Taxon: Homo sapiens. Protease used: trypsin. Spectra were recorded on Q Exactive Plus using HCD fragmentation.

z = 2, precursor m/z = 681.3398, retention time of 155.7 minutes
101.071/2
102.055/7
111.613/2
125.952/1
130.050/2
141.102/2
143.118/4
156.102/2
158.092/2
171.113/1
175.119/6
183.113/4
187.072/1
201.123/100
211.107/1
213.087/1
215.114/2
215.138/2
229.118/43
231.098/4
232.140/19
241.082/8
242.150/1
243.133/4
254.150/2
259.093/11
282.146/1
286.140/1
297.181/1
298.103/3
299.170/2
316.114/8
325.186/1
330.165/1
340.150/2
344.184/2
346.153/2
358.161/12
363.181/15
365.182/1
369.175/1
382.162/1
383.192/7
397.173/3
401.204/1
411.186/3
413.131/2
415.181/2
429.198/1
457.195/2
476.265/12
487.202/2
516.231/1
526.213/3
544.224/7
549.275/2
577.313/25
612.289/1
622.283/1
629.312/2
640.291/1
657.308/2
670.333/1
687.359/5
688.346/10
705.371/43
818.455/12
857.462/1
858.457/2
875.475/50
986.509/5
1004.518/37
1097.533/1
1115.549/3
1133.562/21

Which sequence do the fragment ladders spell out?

A neutral mass of 1360.665 Da follows from the precursor at m/z 681.3398 with charge 2+.

y series | from C-terminus | start H2O + H+ (19.018):
y1 175.119: +156.101 = R
y2 232.140: +57.021 = G
y3 363.181: +131.041 = M
y4 476.265: +113.084 = L/I
y5 577.313: +101.048 = T
y6 705.371: +128.058 = Q
y7 818.455: +113.084 = L/I
y8 875.475: +57.020 = G
y9 1004.518: +129.043 = E
y10 1133.562: +129.044 = E
Taking the last y ion from MH+ leaves 228.11 = tentatively D + L/I, or E + V, or M + P, order unknown

b series, read from the N-terminus, starting from a proton (1.007):
b2 229.118: +228.111 = tentatively D + L/I, or E + V, or M + P, order unknown
b3 358.161: +129.043 = E
b4 487.202: +129.041 = E
b5 544.224: +57.022 = G
b6 657.308: +113.084 = L/I

Partial sequence: {228.111}EEGLQTLMGR. L is written for L/I.

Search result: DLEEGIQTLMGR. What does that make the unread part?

DL weighs 228.111, for the gap of 228.111.
Peptide mass: 1360.666 Da (calculated).

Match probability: 99%
Peaks accounted for:
  175.119 y1
  232.140 y2
  363.181 y3
  476.265 y4
  577.313 y5
  705.371 y6
  818.455 y7
  875.475 y8
  1004.518 y9
  1133.562 y10
  229.118 b2
  358.161 b3
  487.202 b4
  544.224 b5
  657.308 b6
  158.092 y1-NH3
  215.114 y2-NH3
  346.153 y3-NH3
  687.359 y6-H2O
  688.346 y6-NH3
  344.184 y6-H2O++
  857.462 y8-H2O
  858.457 y8-NH3
  986.509 y9-H2O
  1115.549 y10-H2O
  211.107 b2-H2O
  340.150 b3-H2O
  526.213 b5-H2O
  201.123 a2
  330.165 a3
  516.231 a5
  629.312 a6
  143.118 GI-CO internal
  171.113 GI internal
  187.072 EG internal
  215.138 TL internal
  231.098 EE-CO internal
  241.082 EE-H2O internal
  242.150 IQ internal
  243.133 LE internal
  259.093 EE internal
  298.103 EEG-H2O internal
  299.170 GIQ internal
  316.114 EEG internal
  429.198 LEEG internal
  101.071 Q immonium
  102.055 E immonium